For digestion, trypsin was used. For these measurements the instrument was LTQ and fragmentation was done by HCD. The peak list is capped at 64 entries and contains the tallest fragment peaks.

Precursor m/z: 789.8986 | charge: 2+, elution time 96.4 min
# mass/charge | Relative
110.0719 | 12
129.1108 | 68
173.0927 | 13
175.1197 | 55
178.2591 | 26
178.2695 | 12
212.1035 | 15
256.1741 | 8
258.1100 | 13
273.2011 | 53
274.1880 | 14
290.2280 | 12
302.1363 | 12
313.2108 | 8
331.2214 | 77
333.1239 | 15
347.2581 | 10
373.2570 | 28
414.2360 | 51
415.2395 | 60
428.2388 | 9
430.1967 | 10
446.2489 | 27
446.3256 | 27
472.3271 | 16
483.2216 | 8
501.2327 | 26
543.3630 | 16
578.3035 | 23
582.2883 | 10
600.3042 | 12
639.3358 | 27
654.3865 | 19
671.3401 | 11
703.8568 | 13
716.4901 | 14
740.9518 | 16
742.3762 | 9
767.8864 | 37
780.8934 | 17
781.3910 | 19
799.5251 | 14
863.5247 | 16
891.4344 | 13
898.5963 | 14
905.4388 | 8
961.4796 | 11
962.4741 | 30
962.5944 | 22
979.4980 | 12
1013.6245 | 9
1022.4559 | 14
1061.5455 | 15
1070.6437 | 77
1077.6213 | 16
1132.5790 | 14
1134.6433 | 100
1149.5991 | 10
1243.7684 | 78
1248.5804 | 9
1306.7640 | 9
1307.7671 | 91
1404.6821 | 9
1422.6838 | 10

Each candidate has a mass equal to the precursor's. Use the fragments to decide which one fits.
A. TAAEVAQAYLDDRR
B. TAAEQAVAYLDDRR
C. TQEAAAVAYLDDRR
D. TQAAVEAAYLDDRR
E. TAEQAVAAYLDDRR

E: TAEQAVAAYLDDRR.

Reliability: very high, 99%
Explained peaks:
y1 175.1197
y2 331.2214
y3 446.2489
y8 979.4980
y10 1149.5991
y11++ 639.3358
y12++ 703.8568
b2 173.0927
b3 302.1363
b4 430.1967
b5 501.2327
b6 600.3042
b7 671.3401
b8 742.3762
b9 905.4388
b12 1248.5804
b13 1404.6821
y2-H2O 313.2108
y3-H2O 428.2388
y7-NH3 891.4344
y8-NH3 962.4741
y9-NH3 1061.5455
y10-NH3 1132.5790
b5-H2O 483.2216
b6-H2O 582.2883
prec-H2O++ 780.8934
prec-NH3++ 781.3910